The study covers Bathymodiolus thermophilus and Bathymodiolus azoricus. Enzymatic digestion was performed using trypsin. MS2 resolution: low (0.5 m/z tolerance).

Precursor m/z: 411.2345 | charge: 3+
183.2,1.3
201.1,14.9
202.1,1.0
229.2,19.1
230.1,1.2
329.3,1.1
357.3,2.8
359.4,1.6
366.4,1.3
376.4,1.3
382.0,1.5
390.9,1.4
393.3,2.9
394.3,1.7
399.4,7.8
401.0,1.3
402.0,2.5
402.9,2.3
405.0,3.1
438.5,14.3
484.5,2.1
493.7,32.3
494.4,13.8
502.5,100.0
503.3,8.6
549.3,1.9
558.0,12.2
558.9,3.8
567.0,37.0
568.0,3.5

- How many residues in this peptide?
  11 residues in total.

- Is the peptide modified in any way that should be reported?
  Modifications to report: none.

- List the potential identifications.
  #1 VEQGTTLKVEK | 99%

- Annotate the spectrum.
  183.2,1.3 [none]
201.1,14.9 [a2]
202.1,1.0 [none]
229.2,19.1 [b2]
230.1,1.2 [none]
329.3,1.1 [none]
357.3,2.8 [none]
359.4,1.6 [none]
366.4,1.3 [none]
376.4,1.3 [none]
382.0,1.5 [none]
390.9,1.4 [none]
393.3,2.9 [none]
394.3,1.7 [none]
399.4,7.8 [none]
401.0,1.3 [none]
402.0,2.5 [none]
402.9,2.3 [none]
405.0,3.1 [none]
438.5,14.3 [y8++]
484.5,2.1 [none]
493.7,32.3 [none]
494.4,13.8 [none]
502.5,100.0 [y9++]
503.3,8.6 [none]
549.3,1.9 [none]
558.0,12.2 [y10-H2O++]
558.9,3.8 [none]
567.0,37.0 [y10++]
568.0,3.5 [none]

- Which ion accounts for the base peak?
  m/z 502.5 is y9++: the last 9 residues (QGTTLKVEK), charge 2+.